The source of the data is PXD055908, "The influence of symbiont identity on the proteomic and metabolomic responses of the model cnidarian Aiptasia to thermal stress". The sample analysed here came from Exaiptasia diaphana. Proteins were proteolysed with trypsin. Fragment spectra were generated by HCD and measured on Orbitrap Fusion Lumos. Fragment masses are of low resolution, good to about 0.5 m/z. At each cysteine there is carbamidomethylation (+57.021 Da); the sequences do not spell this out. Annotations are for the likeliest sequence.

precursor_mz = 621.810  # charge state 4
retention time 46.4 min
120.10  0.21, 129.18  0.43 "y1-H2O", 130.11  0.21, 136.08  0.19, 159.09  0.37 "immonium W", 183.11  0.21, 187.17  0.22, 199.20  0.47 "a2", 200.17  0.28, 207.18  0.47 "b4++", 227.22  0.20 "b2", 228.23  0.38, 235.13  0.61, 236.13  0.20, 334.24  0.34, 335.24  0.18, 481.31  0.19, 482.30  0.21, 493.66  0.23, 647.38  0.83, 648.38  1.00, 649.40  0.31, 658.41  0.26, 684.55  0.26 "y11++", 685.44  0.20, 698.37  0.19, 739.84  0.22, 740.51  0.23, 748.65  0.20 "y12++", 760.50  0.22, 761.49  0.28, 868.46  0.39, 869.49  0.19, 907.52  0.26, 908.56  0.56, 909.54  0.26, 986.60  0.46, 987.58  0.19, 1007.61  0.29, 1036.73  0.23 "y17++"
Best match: IISVCDDGEQNSIHLWEVNKK
Estimated probability: 90%
Modified residues: only the fixed ones
Formula: C107H170N30O36S
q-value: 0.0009
Neutral mass: 2483.211 Da